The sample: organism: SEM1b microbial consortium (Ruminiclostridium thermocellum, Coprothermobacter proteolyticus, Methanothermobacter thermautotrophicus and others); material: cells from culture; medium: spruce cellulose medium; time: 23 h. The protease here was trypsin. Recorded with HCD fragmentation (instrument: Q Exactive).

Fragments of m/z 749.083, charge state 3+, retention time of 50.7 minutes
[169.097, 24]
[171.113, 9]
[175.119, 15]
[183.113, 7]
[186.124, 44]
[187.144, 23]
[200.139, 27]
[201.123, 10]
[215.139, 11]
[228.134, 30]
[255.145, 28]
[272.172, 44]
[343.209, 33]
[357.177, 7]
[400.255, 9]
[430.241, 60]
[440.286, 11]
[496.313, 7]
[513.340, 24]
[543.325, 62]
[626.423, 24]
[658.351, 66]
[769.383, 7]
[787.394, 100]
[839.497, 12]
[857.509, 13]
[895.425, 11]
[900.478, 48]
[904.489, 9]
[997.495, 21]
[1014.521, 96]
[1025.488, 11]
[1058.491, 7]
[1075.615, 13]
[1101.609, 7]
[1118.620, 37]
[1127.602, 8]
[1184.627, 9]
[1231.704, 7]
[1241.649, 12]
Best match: TIK[+57.0215]LISGSFGGINLEDISAPR - possible; or [+57.0215]-TIKLISGSFGGINLEDISAPR - possible
These differ only in where the modification sits.
Source protein: Malic protein NAD-binding protein (Cthe_0344, A3DCA3)
Location: 119-139
Taxon: Acetivibrio thermocellus
Precursor neutral mass: 2244.227 Da
Assignments (top candidate): 169.097 int(AP) | 171.113 int(GI) | 175.119 y1+ | 183.113 int(IS-H2O) | 187.144 a2+ | 200.139 int(IN-CO) | 201.123 int(IS) | 215.139 b2+ | 228.134 int(IN) | 255.145 y2-NH3+ | 272.172 y2+ | 343.209 y3+ | 357.177 int(NLE) | 400.255 b3+ | 430.241 y4+ | 496.313 b4-NH3+ | 513.340 b4+ | 543.325 y5+ | 626.423 b5+ | 658.351 y6+ | 769.383 y7-H2O+ | 787.394 y7+ | 839.497 b8-H2O+ | 857.509 b8+ | 900.478 y8+ | 997.495 y9-NH3+ | 1014.521 y9+ | 1118.620 b11+ | 1127.602 y10+ | 1184.627 y11+ | 1231.704 b12+ | 1241.649 y12+